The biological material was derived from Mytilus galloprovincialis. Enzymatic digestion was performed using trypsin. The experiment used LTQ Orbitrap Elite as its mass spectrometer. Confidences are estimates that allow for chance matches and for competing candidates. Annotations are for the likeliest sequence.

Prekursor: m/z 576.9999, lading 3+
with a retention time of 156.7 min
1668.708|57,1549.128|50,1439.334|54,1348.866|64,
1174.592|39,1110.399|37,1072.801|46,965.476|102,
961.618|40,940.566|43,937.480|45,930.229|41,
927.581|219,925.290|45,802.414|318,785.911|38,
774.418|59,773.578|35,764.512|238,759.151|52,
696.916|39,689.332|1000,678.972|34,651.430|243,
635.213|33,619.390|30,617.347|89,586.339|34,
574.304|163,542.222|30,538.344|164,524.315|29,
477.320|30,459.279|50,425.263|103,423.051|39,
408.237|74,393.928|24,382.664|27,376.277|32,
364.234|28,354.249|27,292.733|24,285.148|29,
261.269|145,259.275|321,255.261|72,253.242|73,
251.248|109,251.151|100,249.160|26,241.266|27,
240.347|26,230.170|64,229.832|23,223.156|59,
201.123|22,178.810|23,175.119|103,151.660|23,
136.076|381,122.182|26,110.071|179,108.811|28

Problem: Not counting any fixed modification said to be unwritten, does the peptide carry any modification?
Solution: Yes (a TMT 6/10/11-plex tag on the N-terminus).

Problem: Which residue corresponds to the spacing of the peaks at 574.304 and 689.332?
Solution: A gap of 115.028 fits aspartate (D), residue mass 115.027.

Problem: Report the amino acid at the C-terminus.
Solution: R (arginine).

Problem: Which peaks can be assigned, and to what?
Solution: imm(H) = 110.071, imm(Y) = 136.076, y1 = 175.119, int. IH-CO = 223.156, tag ion = 230.170, int. IH = 251.151, int. LIH = 364.234, y3-NH3 = 408.237, y3 = 425.263, b2 = 459.279, int. LLIH = 477.320, y4 = 538.344, b3 = 574.304, y5 = 651.430, b4 = 689.332, y6 = 764.512, a5 = 774.418, b5 = 802.414, y7 = 927.581, a6 = 937.480, b6 = 965.476

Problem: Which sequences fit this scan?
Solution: (tmt)-TQDDIYLLIHIR
Estimated confidence: 99%

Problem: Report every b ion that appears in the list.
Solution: b2, b3, b4, b5 and b6.

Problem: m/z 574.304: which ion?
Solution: You are looking at b3 at m/z 574.304, which corresponds to the first 3 residues (TQD), charge 1+.